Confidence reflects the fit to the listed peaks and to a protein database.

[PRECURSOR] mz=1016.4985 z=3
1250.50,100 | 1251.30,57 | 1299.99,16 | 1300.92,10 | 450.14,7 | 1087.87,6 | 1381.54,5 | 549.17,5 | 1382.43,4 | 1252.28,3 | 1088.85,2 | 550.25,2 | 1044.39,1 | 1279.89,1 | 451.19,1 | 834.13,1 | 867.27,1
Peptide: (+57.02)-DNYVPEVSALDQEIIEVDPDTKEMLK
Chance of being right: 0.35
Could also be: none close
Neutral mass: 3046.474 Da
Fragment matches:
- b3, 450.14
- b3 isotope, 451.19
- b4, 549.17
- b4 isotope, 550.25
- y19++, 1087.87
- y22++, 1250.50
- y23++, 1299.99
- y24++, 1381.54

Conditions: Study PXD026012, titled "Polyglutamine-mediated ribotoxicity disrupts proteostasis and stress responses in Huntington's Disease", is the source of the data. The study covers Homo sapiens and Mus musculus. Conditions of this sample: method: CID, ion trap MS/MS peak list (MaxQuant). The protease used was trypsin. Fragment masses are of low resolution, good to about 0.5 m/z.